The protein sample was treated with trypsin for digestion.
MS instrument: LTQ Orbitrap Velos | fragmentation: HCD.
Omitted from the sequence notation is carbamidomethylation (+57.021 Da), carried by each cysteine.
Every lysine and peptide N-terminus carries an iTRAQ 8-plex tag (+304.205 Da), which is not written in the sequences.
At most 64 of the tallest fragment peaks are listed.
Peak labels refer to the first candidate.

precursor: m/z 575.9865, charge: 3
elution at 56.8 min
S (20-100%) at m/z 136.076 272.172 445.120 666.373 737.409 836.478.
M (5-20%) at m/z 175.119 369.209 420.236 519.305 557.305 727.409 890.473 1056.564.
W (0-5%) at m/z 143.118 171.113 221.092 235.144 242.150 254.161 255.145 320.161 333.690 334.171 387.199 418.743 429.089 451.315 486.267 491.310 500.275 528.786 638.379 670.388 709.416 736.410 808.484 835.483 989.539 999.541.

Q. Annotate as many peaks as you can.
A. y1 +R = 175.119, y2 +P = 272.172, y3 +D = 387.199, y4 +V = 486.267, y5 +A = 557.305, y6 +I = 670.388, y7 +G = 727.409, y8 +Y = 890.473, y9 +V = 989.539, b1 +D = 420.236, b2 +V = 519.305, b3 +F = 666.373, b4 +A = 737.409, b5 +V = 836.478, b6 +Y = 999.541, b7 +G = 1056.564, y2-H2O = 254.161, y2-NH3 = 255.145, a2 = 491.310, a3 = 638.379, a4 = 709.416, a5 = 808.484, int. AV-CO = 143.118, int. AV = 171.113, int. YG = 221.092, int. GIA = 242.150, int. VYG = 320.161, int. AVY = 334.171, Imm-Y = 136.076

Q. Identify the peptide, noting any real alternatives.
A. DVFAVYGIAVDPR (99%)